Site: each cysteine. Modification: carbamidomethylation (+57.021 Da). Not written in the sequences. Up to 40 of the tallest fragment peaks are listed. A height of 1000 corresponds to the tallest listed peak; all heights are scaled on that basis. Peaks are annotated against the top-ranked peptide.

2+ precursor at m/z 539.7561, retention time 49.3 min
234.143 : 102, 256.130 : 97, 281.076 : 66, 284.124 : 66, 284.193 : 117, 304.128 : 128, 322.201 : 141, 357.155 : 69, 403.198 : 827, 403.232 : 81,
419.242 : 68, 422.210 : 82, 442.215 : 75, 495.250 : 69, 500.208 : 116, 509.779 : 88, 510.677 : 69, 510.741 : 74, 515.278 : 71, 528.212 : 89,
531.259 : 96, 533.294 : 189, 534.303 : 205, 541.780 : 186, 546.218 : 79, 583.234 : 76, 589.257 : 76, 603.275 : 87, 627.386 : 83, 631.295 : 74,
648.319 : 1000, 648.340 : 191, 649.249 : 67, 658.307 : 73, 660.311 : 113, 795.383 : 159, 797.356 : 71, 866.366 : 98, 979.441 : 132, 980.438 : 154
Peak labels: y2 +SK at 234.143, y5 +LAD at 533.294, y6 +D at 648.319, y7 +F at 795.383, y9 +N(-nh3)S at 979.441, b3 +VN(-nh3)S at 284.124, b5 +FD at 546.218, y5-H2O at 515.278, y6-NH3 at 631.295, b5-H2O at 528.212, a3 at 256.130, y9 iso1 at 980.438
Candidate: VN(-nh3)SFDLADSK
ID confidence: likely

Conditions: Species sampled: Flavobacterium johnsoniae. The peptides result from digestion with trypsin. MS instrument: timsTOF Pro.